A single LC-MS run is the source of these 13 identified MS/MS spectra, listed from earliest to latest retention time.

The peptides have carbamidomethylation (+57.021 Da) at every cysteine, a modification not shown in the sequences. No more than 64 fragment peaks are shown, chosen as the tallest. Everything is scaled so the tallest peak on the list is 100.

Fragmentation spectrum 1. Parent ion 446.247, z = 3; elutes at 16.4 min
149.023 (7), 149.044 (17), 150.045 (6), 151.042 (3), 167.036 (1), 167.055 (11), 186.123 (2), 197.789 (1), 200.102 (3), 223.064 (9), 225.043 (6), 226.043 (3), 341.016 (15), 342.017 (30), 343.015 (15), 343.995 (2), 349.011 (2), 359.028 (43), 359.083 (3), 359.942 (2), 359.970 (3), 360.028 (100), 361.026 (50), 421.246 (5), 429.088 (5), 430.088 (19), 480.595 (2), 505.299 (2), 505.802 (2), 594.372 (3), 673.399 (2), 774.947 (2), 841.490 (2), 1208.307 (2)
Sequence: AQQPAPASSPVKR
Estimated confidence: very likely, 90%
What each peak is:
- y6, 673.399
- y8, 841.490
- y8²⁺, 421.246
- y10²⁺, 505.299
- b2, 200.102
- y10²⁺ iso1, 505.802

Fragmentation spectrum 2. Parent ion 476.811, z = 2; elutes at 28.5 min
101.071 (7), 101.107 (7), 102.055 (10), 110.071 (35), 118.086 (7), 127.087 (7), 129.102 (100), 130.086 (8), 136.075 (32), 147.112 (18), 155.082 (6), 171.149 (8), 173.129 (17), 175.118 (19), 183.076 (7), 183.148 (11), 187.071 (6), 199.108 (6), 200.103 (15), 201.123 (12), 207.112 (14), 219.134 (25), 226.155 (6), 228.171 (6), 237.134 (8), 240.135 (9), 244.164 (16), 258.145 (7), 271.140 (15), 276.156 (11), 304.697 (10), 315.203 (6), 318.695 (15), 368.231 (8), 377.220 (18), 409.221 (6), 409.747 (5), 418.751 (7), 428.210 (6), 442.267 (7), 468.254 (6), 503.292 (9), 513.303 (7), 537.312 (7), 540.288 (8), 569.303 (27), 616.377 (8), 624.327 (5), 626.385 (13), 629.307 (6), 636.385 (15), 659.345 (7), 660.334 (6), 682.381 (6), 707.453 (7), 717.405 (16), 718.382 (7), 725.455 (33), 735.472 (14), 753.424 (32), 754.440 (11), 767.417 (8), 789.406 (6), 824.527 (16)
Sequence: KVVIAPTPK
Estimated confidence: near certain, 99%
Protein: Deoxynucleotidyltransferase terminal-interacting protein 2 (Dnttip2, G3IG95)
What each peak is:
- y1, 147.112
- y2, 244.164
- y4, 442.267
- y5, 513.303
- y6, 626.385
- y7, 725.455
- y8, 824.527
- b2, 228.171
- y1-H2O, 129.102
- y1-NH3, 130.086
- y2-H2O, 226.155
- y6-H2O²⁺, 304.697
- y7-H2O, 707.453
- a1, 101.107

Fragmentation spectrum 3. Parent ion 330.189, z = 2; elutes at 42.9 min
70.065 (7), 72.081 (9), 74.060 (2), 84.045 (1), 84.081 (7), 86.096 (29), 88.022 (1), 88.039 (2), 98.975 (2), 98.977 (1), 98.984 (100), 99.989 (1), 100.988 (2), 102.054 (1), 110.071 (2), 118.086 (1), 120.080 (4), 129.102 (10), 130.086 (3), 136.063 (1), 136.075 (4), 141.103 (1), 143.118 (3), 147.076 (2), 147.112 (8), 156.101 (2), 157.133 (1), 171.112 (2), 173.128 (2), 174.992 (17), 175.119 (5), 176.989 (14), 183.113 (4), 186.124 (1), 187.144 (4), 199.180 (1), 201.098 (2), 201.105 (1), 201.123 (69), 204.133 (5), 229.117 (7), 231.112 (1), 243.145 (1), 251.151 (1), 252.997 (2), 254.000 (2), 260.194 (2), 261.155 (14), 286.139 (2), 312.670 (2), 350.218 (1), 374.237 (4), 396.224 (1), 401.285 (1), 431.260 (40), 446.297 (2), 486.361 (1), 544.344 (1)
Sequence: DLGLGGK
Estimated confidence: near certain, 99%
What each peak is:
- y1, 147.112
- y2, 204.133
- y3, 261.155
- y4, 374.237
- y5, 431.260
- y6, 544.344
- b2, 229.117
- b3, 286.139
- y1-H2O, 129.102
- y1-NH3, 130.086
- y2-H2O, 186.124
- y3-H2O, 243.145
- a1, 88.039
- a2, 201.123
- int. LG-CO, 143.118
- int. LG, 171.112
- Imm-K-NH3, 84.081
- Imm-L/I, 86.096

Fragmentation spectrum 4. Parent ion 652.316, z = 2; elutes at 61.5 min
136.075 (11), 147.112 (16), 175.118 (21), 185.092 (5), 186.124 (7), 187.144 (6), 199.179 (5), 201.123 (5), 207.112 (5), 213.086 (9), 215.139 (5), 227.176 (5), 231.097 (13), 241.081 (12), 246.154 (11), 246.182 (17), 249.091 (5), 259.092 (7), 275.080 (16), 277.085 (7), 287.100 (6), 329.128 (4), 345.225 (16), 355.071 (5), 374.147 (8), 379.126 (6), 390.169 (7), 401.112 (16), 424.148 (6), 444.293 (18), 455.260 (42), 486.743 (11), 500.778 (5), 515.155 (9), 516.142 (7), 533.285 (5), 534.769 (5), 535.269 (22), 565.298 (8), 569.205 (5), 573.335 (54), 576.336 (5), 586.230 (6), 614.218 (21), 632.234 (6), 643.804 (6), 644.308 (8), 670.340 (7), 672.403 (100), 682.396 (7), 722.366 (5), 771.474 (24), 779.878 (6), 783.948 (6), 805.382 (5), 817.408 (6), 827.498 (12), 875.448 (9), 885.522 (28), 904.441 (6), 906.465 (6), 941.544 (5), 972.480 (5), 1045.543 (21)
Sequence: EECNVVEVVAR
Estimated confidence: near certain, 99%
What each peak is:
- y1, 175.118
- y2, 246.154
- y3, 345.225
- y4, 444.293
- y5, 573.335
- y6, 672.403
- y7, 771.474
- y8, 885.522
- y9, 1045.543
- b2, 259.092
- b5, 632.234
- b2-H2O, 241.081
- b3-H2O, 401.112
- b4-H2O, 515.155
- b4-NH3, 516.142
- b5-H2O, 614.218
- a2, 231.097
- precursor-NH3²⁺, 643.804
- int. CN, 275.080
- int. CNV, 374.147
- precursor-NH3²⁺ iso1, 644.308

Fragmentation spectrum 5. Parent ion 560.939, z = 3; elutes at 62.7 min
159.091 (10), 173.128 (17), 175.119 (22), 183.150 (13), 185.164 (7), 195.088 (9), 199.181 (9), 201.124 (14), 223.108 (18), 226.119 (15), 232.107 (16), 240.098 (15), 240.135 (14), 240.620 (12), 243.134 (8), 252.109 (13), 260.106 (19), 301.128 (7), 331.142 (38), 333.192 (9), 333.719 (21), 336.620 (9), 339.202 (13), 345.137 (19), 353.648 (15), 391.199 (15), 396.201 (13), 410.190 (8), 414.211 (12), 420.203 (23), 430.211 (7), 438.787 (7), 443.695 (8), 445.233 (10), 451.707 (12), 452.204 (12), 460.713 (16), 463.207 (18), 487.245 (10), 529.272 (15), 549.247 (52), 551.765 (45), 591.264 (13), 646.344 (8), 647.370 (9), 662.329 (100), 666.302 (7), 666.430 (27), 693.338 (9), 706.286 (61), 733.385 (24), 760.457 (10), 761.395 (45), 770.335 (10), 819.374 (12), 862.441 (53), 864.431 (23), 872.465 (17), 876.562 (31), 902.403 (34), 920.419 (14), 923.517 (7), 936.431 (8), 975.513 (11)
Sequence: HGGPNQDLTVLEMNR
Estimated confidence: near certain, 99%
What each peak is:
- y1, 175.119
- y3, 420.203
- y4, 549.247
- y5, 662.329
- y6, 761.395
- y7, 862.441
- y8, 975.513
- b2, 195.088
- b3, 252.109
- b5, 463.207
- b5²⁺, 232.107
- b6, 591.264
- b7, 706.286
- b7²⁺, 353.648
- b8, 819.374
- b8²⁺, 410.190
- b9, 920.419
- b9²⁺, 460.713
- b7-NH3²⁺, 345.137
- b9-H2O, 902.403
- b9-H2O²⁺, 451.707
- b9-NH3²⁺, 452.204
- int. TV-CO, 173.128
- int. TV, 201.124
- int. LE, 243.134

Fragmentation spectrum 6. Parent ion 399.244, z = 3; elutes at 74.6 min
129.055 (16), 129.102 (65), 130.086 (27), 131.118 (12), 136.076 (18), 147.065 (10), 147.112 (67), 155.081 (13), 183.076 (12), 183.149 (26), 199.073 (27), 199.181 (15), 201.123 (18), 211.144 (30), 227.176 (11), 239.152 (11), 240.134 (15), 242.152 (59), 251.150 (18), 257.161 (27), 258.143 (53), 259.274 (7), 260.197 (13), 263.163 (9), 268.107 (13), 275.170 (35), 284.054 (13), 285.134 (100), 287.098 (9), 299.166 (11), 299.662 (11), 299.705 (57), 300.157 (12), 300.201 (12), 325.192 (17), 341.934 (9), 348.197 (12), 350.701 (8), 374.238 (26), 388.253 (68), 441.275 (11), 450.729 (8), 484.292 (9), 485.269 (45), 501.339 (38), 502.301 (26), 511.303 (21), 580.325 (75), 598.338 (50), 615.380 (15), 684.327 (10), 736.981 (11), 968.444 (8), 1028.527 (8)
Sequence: FHLISPLIQK
Estimated confidence: near certain, 99%
What each peak is:
- y1, 147.112
- y2, 275.170
- y3, 388.253
- y4, 501.339
- b2, 285.134
- b4, 511.303
- b5, 598.338
- b6²⁺, 348.197
- y1-H2O, 129.102
- y1-NH3, 130.086
- y2-H2O, 257.161
- y2-NH3, 258.143
- b5-H2O, 580.325
- int. PL-CO, 183.149
- int. LI-CO, 199.181
- int. IS, 201.123
- int. PL, 211.144
- int. LI, 227.176
- int. HL, 251.150

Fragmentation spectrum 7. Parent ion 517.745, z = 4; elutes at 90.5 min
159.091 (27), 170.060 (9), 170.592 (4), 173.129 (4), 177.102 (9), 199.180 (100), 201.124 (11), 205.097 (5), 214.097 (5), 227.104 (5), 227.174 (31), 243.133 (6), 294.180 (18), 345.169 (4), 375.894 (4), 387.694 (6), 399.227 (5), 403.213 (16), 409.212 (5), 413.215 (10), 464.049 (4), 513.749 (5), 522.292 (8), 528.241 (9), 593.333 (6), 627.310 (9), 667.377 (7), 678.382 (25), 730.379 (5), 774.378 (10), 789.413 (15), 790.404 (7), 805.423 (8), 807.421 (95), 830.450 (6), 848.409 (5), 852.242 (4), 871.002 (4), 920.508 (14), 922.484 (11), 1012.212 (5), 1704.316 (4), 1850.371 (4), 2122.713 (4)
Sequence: WWDNLNHLSQFVDHEK
Estimated confidence: very likely, 90%
Protein: Isopentenyl-diphosphate Delta-isomerase 1 (Idi1, G3GR90)
What each peak is:
- y3, 413.215
- y4, 528.241
- y5, 627.310
- y6, 774.378
- y6²⁺, 387.694
- y14²⁺, 848.409
- a2, 345.169
- Imm-W, 159.091
Likely interfering peptide: LIEGVLDFK (2+), giving b2 227.174, y2 294.180, y4 522.292, y6 678.382, y7 807.421, y8 920.508

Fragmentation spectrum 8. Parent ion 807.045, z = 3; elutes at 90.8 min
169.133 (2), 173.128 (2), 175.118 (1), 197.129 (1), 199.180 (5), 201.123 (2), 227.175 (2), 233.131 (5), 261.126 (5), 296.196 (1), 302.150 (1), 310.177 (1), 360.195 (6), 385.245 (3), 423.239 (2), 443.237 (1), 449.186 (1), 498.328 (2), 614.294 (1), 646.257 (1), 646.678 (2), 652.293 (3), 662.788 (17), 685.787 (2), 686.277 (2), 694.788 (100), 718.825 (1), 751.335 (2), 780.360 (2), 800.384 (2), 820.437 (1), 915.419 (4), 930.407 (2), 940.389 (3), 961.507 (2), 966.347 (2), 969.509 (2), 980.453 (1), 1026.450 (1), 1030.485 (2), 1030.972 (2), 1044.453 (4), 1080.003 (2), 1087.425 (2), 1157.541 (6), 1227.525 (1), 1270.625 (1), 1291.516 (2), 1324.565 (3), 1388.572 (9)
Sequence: M(+15.99)LVTVEEDDTILEDSVENHSK
Estimated confidence: very likely, 90%
What each peak is:
- y5, 614.294
- y7, 800.384
- y8, 915.419
- y9, 1044.453
- y10, 1157.541
- y11, 1270.625
- y16²⁺, 930.407
- y19²⁺, 1080.003
- b2, 261.126
- b3, 360.195
- y9-H2O, 1026.450
- b2-CH4SO, 197.129
- b3-CH4SO, 296.196
- b4-H2O, 443.237
- a2, 233.131
Likely interfering peptide: IIPGFM(+15.99)CQGGDFTR (2+), giving y1 175.118, b2 227.175, y7 780.360, y8 940.389, y9 1087.425, y11 1291.516, y12 1388.572

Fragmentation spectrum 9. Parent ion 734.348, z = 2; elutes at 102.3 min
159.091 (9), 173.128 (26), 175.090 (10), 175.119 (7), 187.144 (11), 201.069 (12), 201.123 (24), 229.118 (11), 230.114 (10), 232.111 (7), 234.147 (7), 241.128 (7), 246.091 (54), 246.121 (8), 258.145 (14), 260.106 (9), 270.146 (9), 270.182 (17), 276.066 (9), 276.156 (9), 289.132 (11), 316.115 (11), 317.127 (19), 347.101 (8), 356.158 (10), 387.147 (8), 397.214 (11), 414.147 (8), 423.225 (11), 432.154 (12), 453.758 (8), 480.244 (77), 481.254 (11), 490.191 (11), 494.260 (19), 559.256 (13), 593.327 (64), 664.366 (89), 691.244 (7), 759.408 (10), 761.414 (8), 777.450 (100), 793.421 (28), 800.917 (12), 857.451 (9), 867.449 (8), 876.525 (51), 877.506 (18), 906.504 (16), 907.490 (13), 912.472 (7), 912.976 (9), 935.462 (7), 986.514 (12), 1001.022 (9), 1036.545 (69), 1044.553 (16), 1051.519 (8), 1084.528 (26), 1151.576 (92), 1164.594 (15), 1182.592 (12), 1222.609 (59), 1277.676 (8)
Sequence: GGMADCVLALGFEK
Estimated confidence: near certain, 99%
Protein: Sterol carrier protein 2 (Scp2, G3GW11)
What each peak is:
- y2, 276.156
- y3, 423.225
- y4, 480.244
- y5, 593.327
- y6, 664.366
- y7, 777.450
- y8, 876.525
- y9, 1036.545
- y10, 1151.576
- y11, 1222.609
- b3, 246.091
- b4, 317.127
- b5, 432.154
- b7, 691.244
- y2-H2O, 258.145
- b5-H2O, 414.147
- a4, 289.132
- int. CV-CO, 232.111
- int. CV, 260.106
- int. DC, 276.066
- int. ADC, 347.101
Likely interfering peptide: LSSSIIHEIDSILGNKPYSK (3+), giving b2 201.123, y2 234.147, y4 494.260, y7 793.421, y8 906.504, b11 1182.592

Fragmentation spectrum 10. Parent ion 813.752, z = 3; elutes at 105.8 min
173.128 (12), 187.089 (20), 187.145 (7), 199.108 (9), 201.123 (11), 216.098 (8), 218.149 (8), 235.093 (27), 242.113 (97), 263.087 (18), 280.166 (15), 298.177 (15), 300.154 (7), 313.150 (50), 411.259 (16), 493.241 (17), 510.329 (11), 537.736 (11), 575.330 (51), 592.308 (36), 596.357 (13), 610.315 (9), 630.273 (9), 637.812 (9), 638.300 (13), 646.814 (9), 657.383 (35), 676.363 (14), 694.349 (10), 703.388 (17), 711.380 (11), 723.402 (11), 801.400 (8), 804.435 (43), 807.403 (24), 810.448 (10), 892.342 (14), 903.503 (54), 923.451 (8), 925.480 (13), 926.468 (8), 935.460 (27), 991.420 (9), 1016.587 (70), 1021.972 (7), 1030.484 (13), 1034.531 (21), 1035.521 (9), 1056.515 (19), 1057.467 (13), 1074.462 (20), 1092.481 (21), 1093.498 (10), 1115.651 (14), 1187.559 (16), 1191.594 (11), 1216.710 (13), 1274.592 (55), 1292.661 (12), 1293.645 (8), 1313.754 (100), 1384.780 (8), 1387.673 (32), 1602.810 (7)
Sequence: DALLASHPSAEVTIVQMDVSSLR
Estimated confidence: very likely, 90%
Protein: 3-keto-steroid reductase/17-beta-hydroxysteroid dehydrogenase 7 (Hsd17b7, A0A8C2M2F1)
What each peak is:
- y6, 676.363
- y7, 807.403
- y8, 935.460
- y9, 1034.531
- b3, 300.154
- b12, 1191.594
- b13, 1292.661
- y17-NH3²⁺, 926.468
Likely interfering peptide: MMVDKDGDVTVTNDGATILSMMDVDHQIAK (4+), giving y2 218.149, b2 263.087, y6 711.380, y7 810.448, y8 925.480, b9 991.420, y9 1056.515, y10 1187.559, y11 1274.592, y12 1387.673

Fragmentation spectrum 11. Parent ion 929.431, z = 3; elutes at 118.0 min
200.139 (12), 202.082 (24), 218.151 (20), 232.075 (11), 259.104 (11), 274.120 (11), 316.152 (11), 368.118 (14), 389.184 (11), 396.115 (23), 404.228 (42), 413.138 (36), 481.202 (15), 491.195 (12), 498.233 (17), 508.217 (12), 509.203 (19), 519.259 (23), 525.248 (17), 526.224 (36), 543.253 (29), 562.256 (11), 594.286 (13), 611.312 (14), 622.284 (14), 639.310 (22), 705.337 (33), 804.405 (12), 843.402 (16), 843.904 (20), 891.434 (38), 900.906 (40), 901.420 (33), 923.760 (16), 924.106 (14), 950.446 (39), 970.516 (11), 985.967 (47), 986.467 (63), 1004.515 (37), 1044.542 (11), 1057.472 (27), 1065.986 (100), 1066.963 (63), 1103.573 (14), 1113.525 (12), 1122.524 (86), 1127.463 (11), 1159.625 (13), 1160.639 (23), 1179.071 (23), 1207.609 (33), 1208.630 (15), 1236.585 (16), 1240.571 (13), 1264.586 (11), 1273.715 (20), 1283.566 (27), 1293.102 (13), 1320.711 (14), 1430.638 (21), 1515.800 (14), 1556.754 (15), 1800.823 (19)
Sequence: SNGGNLLCAVDESNDHVLSVWDWAK
Estimated confidence: near certain, 99%
What each peak is:
- y2, 218.151
- y3, 404.228
- y4, 519.259
- y5, 705.337
- y6, 804.405
- y7, 891.434
- y8, 1004.515
- y9, 1103.573
- y13, 1556.754
- y14²⁺, 843.402
- y15, 1800.823
- y15²⁺, 900.906
- y16²⁺, 950.446
- y17²⁺, 985.967
- y18²⁺, 1065.986
- y19²⁺, 1122.524
- y20²⁺, 1179.071
- y22²⁺, 1264.586
- y23²⁺, 1293.102
- b2, 202.082
- b3, 259.104
- b6, 543.253
- b10, 986.467
- y2-H2O, 200.139
- y18-NH3²⁺, 1057.472
- y19-H2O²⁺, 1113.525
- b5-NH3, 413.138
- b6-H2O, 525.248
- b6-NH3, 526.224
- b7-NH3, 639.310
- precursor-NH3³⁺, 923.760
- int. CA, 232.075
- int. LC, 274.120
- y14²⁺ iso1, 843.904

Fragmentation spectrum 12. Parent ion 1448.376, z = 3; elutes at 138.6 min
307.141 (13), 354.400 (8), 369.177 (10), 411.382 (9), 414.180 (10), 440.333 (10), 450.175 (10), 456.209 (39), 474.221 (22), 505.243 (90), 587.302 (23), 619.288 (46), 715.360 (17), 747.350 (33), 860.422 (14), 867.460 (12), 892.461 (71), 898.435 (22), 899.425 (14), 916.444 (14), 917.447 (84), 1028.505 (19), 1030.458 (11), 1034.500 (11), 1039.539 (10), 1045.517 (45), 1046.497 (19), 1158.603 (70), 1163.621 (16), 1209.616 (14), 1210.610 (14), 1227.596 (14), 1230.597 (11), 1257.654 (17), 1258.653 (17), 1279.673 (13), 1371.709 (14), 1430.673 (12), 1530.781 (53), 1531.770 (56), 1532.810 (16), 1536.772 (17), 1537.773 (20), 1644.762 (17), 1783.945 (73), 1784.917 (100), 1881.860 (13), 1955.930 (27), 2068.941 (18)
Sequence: DISSAIQSNPTLTELSLCTNELGDPGVCLVLQGLQNPTCK
Estimated confidence: very likely, 90%
Protein: Ribonuclease inhibitor (Rnh1, A0A061IDQ0)
What each peak is:
- y2, 307.141
- y4, 505.243
- y5, 619.288
- y6, 747.350
- y7, 860.422
- y8, 917.447
- y9, 1045.517
- y10, 1158.603
- y11, 1257.654
- y13, 1530.781
- y16, 1783.945
- y16²⁺, 892.461
- y18, 1955.930
- b5, 474.221
- b6, 587.302
- b7, 715.360
- b9, 916.444
- b5-H2O, 456.209
- b9-H2O, 898.435
- b9-NH3, 899.425
- b12-H2O, 1209.616
- b12-NH3, 1210.610
- int. DPGV, 369.177
- int. PGVC, 414.180
- y11 iso1, 1258.653

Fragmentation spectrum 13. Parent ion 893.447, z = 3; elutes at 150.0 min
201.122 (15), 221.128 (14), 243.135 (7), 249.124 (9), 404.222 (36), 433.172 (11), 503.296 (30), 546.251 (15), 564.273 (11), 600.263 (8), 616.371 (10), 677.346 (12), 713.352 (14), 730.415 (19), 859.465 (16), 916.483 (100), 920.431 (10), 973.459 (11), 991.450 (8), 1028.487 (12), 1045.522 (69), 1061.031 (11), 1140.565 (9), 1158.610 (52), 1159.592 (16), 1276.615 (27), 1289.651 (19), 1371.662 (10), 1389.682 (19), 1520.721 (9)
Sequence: TFDSLIQDALDGLMLEGENIVSAAR
Estimated confidence: near certain, 99%
Protein: Exocyst complex component 7 (Exoc7, A0A9J7GDJ5)
What each peak is:
- y4, 404.222
- y5, 503.296
- y6, 616.371
- y7, 730.415
- y8, 859.465
- y9, 916.483
- y10, 1045.522
- y11, 1158.610
- y12, 1289.651
- b2, 249.124
- b5, 564.273
- b6, 677.346
- b8, 920.431
- b12, 1276.615
- b13, 1389.682
- b14, 1520.721
- y10-NH3, 1028.487
- b4-H2O, 433.172
- b5-H2O, 546.251
- b9-H2O, 973.459
- b13-H2O, 1371.662
- a2, 221.128
- int. SL, 201.122
- int. LE, 243.135

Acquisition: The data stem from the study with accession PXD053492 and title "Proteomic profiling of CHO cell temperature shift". The sample originates from Cricetulus griseus. The sample: strain: CHO-K1 (monoclonal antibody producing); material: cells; medium: SFM-II; treatment: 37 °C (no shift). The proteins had been digested by trypsin. Tandem mass spectra were obtained on Orbitrap Eclipse by means of HCD fragmentation.